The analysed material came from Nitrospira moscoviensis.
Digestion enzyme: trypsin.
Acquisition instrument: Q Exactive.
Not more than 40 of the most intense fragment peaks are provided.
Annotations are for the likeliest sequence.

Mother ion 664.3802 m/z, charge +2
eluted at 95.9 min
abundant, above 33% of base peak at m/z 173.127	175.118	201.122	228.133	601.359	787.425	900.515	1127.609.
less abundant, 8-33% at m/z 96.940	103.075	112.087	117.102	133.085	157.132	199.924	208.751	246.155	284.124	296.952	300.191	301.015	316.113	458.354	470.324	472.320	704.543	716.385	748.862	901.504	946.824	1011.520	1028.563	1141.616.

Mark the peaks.
175.118 [y1 +R], 246.155 [y2 +A], 472.320 [y4 +IL], 601.359 [y5 +E], 716.385 [y6 +D], 787.425 [y7 +A], 900.515 [y8 +I], 1028.563 [y9 +Q], 201.122 [b2 +SI], 300.191 [b3 +V], 173.127 [a2], 228.133 [int VQ], 316.113 [int ADE], 112.087 [R-NH3 immonium]

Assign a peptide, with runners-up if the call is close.
SIVQIADEILAR
Probability: 0.99
Could also be: none close

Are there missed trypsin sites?
None were missed.

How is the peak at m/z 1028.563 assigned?
m/z: 1028.563 | Ion: y9 | Description: the last 9 residues (QIADEILAR), charge 1+

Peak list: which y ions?
y1, y2, y4, y5, y6, y7, y8 and y9.